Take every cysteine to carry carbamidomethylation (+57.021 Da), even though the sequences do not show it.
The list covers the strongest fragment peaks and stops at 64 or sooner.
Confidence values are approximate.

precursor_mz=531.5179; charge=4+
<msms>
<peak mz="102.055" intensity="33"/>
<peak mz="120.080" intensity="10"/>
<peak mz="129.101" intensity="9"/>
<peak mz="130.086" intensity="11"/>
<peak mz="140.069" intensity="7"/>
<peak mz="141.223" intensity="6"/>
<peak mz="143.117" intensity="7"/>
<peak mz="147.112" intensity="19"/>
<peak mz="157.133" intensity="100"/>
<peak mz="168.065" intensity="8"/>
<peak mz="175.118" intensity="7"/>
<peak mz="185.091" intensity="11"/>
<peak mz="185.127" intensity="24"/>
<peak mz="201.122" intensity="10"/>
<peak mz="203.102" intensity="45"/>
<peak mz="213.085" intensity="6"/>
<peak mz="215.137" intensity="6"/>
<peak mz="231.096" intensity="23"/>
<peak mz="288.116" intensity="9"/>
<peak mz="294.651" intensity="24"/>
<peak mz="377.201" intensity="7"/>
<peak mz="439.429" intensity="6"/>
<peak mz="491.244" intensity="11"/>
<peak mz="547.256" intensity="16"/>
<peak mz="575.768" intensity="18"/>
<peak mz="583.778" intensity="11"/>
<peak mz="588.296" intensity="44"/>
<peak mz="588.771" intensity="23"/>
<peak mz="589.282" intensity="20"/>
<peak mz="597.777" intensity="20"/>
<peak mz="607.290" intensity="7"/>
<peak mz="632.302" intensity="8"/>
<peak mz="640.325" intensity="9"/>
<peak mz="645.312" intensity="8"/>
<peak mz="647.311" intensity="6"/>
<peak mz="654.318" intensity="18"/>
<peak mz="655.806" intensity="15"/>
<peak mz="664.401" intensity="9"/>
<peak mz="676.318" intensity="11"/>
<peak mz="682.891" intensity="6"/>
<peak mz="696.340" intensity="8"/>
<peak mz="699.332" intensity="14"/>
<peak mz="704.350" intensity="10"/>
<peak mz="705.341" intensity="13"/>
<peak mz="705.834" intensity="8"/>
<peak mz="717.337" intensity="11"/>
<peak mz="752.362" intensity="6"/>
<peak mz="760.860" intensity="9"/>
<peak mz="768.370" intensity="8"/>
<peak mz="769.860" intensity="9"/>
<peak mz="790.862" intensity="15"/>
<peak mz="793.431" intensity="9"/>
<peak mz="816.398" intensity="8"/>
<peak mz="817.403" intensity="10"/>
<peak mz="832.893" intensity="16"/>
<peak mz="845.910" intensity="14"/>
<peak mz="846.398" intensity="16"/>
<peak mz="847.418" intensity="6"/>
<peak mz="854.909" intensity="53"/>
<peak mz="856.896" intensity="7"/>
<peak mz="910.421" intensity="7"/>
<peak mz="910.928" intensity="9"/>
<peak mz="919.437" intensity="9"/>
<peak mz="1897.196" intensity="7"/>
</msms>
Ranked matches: {"ALTEGLEVLETLVEPNTEK, carrying a potassium ion in place of a proton (+37.956 Da) at an undetermined site": "90%"}
Neutral mass: 2122.042 Da
Ion assignments:
imm E	102.055
y(1)-H2O	129.101
y(1)-NH3	130.086
y(1)	147.112
a(2)	157.133
b(2)	185.127
internal-TE-CO	203.102
internal-TE-H2O	213.085
internal-LT	215.137
internal-TE	231.096
internal-TEG	288.116
y(5)²⁺	294.651
y(3)	377.201
y(4)	491.244
y(5)	588.296
y(11)-NH3²⁺	647.311
y(11)²⁺	655.806
y(12)-H2O²⁺	696.340
y(6)-H2O	699.332
y(12)²⁺	705.341
y(6)	717.337
y(13)-H2O²⁺	760.860
y(13)²⁺	769.860
y(7)	816.398
y(14)-H2O²⁺	817.403
y(15)-H2O²⁺	845.910
y(15)-NH3²⁺	846.398
y(15)²⁺	854.909
y(16)-H2O²⁺	910.421
y(16)-NH3²⁺	910.928
y(16)²⁺	919.437

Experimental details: Organism(s): Marchantia polymorpha. The sample: run type: fraction series; material: thallus with rhizoids; pooled conditions: Tak-1, Tak-2, Mpfer-1, Mpmri-1; extract: strong cation exchange fractionation; fraction: SCX fraction 7. The proteins underwent trypsin digestion. Note that the data were acquired on Q Exactive Plus with HCD fragmentation.